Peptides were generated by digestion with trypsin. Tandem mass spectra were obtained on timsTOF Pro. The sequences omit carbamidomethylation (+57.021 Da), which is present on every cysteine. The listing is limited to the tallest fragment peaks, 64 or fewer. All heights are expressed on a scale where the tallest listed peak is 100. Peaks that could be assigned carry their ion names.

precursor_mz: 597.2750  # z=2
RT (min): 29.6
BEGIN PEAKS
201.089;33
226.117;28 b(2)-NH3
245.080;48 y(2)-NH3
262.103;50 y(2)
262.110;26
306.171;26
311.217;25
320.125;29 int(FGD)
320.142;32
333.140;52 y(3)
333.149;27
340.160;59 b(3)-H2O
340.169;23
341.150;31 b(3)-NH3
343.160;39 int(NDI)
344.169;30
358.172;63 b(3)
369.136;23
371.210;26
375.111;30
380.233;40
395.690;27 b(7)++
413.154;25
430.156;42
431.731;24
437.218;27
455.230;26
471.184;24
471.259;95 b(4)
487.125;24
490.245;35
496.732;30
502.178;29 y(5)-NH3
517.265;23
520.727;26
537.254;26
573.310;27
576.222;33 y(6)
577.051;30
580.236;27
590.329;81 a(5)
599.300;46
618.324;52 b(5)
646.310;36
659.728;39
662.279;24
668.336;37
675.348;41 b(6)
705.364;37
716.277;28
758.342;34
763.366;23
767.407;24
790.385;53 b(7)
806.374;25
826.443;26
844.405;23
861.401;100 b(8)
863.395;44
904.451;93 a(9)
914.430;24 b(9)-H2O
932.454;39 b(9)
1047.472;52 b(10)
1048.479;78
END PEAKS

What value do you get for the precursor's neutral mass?
The value is 1192.535 Da, the product of (m/z − 1.00728) and 2.

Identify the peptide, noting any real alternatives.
{"KNDIFGDAADQ": "firm"}